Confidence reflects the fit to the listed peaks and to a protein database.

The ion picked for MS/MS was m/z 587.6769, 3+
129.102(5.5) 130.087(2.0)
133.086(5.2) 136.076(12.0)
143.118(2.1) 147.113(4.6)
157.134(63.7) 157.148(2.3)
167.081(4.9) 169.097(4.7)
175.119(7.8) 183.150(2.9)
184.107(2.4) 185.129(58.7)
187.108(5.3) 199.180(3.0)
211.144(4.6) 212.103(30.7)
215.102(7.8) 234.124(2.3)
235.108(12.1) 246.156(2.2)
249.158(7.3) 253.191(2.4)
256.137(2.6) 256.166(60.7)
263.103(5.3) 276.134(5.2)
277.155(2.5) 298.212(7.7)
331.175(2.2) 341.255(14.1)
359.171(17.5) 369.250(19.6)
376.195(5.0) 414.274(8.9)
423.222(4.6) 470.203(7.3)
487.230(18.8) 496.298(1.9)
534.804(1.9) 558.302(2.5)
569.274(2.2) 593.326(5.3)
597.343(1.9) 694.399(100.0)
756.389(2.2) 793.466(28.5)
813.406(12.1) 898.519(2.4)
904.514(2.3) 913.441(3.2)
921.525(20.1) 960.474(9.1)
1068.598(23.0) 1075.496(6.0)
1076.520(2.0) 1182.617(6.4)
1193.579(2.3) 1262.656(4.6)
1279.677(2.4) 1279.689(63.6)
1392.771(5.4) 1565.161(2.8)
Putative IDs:
- AIAIIPNFQVPTHLAR (99%)
Mods: none | Molecular formula: C82H133N23O20 | Monoisotopic mass: 1760.0097 Da | Precursor mass error: -0.5 ppm | Share of listed intensity explained: 75% | Neutral mass: 1760.009 Da | Order taken from the database: A1-I2, P6-N7, H13-L14
Labelled peaks:
m/z 694.399: y6
m/z 157.134: a2
m/z 1279.689: y11
m/z 256.166: b3
m/z 185.129: b2
m/z 212.103: int PN
m/z 793.466: y7
m/z 1068.598: y9
m/z 921.525: y8
m/z 369.250: b4
m/z 487.230: int PNFQ
m/z 359.171: int PNF
m/z 341.255: a4
m/z 175.119: y1
m/z 298.212: int IAI
m/z 1392.771: y12
m/z 276.134: int FQ
m/z 211.144: int IP
m/z 1262.656: y11-NH3
m/z 183.150: int IP-CO
m/z 184.107: int PN-CO
m/z 246.156: y2
m/z 534.804: y9++
m/z 496.298: y4
m/z 597.343: y5

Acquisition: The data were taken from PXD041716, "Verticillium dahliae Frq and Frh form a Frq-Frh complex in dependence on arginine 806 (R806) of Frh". Material from Verticillium dahliae JR2 was analysed. Sample details: strain: JR2; material: mycelium; medium: simulated xylem medium; time: 2 days; extract: GFP pull-down eluate. Digestion enzyme: trypsin. Which instrument? Q Exactive HF. The software merged each recognised isotope cluster into one peak at charge 1.